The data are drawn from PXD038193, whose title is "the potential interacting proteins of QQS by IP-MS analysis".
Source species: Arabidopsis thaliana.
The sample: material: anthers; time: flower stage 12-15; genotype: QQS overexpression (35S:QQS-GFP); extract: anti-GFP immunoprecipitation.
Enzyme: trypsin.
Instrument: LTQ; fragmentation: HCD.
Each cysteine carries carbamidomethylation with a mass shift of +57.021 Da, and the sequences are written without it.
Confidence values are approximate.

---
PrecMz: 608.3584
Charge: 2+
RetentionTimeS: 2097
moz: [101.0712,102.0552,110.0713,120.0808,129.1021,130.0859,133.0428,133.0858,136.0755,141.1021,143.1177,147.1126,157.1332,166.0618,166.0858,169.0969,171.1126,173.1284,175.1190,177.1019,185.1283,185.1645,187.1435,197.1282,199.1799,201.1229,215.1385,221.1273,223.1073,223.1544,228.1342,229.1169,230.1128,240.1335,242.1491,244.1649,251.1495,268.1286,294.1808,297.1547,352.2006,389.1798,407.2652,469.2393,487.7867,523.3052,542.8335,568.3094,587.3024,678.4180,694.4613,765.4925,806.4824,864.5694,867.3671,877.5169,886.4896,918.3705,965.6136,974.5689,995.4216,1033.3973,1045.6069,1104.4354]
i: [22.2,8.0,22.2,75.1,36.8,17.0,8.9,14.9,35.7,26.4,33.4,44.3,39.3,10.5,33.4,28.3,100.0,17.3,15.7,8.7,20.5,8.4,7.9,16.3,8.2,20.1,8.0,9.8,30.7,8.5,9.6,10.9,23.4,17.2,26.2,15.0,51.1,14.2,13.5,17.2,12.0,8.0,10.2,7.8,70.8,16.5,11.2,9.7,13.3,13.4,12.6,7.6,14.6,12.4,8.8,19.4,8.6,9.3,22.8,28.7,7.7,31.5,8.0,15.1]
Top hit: VAAPAQTAVLFK (high)
Modifications: none; Molecular formula: C57H94N14O15; Error: -0.1 ppm; Explained intensity: 46%; Precursor neutral mass: 1214.702 Da; Residues whose order the peaks leave open: V1-A2, T7-V9
Ions assigned: y1 at 147.1126, y2 at 294.1808, y3 at 407.2652, y6 at 678.4180, y7 at 806.4824, y8 at 877.5169, y9 at 974.5689, y9²⁺ at 487.7867, y10 at 1045.6069, y10²⁺ at 523.3052, b2 at 171.1126, b3 at 242.1491, y1-H2O at 129.1021, y1-NH3 at 130.0859, a2 at 143.1177, internal-AAP at 240.1335, internal-PAQ at 297.1547, internal-PAQTA at 469.2393, internal-PAQTAV at 568.3094, immonium Q at 101.0712, immonium F at 120.0808